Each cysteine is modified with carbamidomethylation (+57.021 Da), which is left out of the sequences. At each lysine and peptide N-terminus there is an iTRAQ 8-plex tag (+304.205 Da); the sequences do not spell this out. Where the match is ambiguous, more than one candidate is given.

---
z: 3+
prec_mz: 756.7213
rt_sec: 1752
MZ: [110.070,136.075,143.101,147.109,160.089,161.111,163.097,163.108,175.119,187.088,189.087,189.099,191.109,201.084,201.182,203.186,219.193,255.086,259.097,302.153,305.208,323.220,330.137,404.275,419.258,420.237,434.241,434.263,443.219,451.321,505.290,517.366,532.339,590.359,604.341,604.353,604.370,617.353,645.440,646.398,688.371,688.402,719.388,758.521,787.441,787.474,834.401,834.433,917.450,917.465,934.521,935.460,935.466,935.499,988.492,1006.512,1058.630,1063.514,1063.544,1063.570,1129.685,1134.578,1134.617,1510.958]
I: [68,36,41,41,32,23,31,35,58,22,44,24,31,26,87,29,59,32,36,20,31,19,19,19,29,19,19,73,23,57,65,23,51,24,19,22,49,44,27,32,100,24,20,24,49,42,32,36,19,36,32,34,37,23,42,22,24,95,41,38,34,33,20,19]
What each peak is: 175.119 = y1; 688.371 = y6; 787.441 = y7; 934.521 = y8; 1063.544 = y9; 434.263 = b1; 505.290 = b2; 604.353 = b3; 719.388 = b4; 834.401 = b5; 935.460 = b6; 1006.512 = b7; 1063.514 = b8; 1134.578 = b9; 917.450 = b6-H2O; 988.492 = b7-H2O
Proposed peptide: EAVDDTAGAAEFVATNNLR, very high
Mods: only the fixed ones
Elemental formula: C89[13C]7H154N27[15N]O35
Calculated mass: 2267.1337 Da
Error: +3.7 ppm
Matched intensity: 32%
Bonds covered: 14 of 18
Protein match: Arogenate dehydratase (Ahy_B03g068622, A0A445AAH7)
Position in protein: 247-265
Order taken from the database: A14-L18

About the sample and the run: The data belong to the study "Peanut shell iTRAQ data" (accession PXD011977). The specimen is from Arachis hypogaea. Sample conditions: run type: fraction series; material: shell; extract: high-pH reversed-phase peptide fraction; itraq channels: mixed treatment conditions. Protease: trypsin. The spectra were recorded on TripleTOF 5600.